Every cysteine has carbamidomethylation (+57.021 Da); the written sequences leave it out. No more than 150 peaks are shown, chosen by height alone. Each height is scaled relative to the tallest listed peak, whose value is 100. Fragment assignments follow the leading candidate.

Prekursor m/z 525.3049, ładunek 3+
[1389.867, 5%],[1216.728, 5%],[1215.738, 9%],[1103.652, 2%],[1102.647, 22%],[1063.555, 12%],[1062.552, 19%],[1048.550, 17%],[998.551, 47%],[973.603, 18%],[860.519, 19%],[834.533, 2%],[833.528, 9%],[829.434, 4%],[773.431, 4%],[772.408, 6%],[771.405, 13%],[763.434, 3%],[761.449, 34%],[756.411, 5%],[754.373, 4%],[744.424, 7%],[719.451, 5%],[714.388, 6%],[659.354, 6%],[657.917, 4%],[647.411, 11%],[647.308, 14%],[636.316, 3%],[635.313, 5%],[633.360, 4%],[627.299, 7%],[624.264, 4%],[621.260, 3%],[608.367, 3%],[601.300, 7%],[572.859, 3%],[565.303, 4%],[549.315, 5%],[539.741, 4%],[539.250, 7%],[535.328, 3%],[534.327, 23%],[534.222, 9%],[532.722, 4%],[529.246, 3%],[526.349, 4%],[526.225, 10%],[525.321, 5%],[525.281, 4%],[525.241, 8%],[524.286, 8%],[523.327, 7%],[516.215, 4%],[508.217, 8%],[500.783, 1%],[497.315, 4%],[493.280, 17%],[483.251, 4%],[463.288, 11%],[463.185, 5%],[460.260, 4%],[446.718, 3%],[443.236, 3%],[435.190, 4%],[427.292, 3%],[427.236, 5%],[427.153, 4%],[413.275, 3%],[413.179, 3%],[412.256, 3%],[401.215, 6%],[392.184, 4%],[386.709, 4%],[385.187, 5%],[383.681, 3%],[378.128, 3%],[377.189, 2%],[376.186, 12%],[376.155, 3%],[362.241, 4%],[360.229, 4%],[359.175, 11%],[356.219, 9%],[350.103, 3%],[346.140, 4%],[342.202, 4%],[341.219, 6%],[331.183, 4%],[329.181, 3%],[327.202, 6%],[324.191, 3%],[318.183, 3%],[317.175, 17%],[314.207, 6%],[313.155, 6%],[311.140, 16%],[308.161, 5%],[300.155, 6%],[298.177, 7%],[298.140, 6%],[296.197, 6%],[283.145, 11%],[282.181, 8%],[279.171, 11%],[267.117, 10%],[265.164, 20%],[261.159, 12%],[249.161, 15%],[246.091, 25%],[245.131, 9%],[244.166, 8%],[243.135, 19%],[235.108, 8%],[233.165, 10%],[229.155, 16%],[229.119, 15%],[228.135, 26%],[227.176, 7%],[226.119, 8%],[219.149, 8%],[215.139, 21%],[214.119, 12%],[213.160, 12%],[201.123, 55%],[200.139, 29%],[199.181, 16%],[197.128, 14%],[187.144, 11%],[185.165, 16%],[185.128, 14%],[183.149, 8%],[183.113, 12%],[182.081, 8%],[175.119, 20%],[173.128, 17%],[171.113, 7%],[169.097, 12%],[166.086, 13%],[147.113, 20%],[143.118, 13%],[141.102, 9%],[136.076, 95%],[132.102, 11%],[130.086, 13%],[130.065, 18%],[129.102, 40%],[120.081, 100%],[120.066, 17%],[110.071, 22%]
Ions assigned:
147.113,y1 +K
362.241,y3 +SK
463.288,y4 +T
534.327,y5 +A
647.411,y6 +I
761.449,y7 +N
860.519,y8 +V
973.603,y9 +L
1102.647,y10 +E
1215.738,y11 +I
608.367,y11²⁺
246.091,b2 +MN
359.175,b3 +I
601.300,b5 +IE
714.388,b6 +L
129.102,y1-H2O
130.086,y1-NH3
744.424,y7-NH3
331.183,a3
535.328,y5 13C
1103.652,y10 13C
What it could be:
1. MNIIELVNIATSKK (99%)
Monoisotopic mass: 1572.8909 Da | Precursor mass error: +1.2 ppm | Bond coverage: 11 of 13 | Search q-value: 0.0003 | Observed mass: 1572.893 Da

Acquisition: Protein cleavage by trypsin. Analysis was carried out on Orbitrap Exploris 480.